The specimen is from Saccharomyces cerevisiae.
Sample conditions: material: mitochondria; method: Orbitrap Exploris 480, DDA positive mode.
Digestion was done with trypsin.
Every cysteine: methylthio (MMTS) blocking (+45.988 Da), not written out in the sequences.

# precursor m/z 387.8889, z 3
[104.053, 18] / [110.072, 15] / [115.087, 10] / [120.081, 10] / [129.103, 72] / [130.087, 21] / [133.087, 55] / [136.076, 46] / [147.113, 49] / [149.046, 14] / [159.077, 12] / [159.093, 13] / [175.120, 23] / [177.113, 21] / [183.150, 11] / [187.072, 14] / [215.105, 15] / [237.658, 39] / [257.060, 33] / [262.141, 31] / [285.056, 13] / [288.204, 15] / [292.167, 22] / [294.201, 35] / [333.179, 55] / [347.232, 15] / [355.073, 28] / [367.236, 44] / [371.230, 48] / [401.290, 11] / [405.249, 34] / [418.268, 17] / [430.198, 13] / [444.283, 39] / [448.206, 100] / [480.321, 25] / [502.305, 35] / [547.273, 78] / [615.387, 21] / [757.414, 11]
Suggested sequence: YKLPIVDADK
Confidence in the match: secure, 99%
Modified residues: none
Precursor mass error: +0.6 ppm
Matched intensity: 53%
Order not shown by the fragments: Y1-K2
Annotated peaks: 129.103 is y_1-18, 130.087 is y_1-17, 136.076 is Y immonium, 147.113 is y_1, 159.077 is DA-28 internal, 187.072 is DA internal, 215.105 is VD internal, 262.141 is y_2, 292.167 is b_2, 333.179 is y_3, 405.249 is b_3, 430.198 is y_4-18, 448.206 is y_4, 502.305 is b_4, 547.273 is y_5, 615.387 is b_5, 757.414 is y_7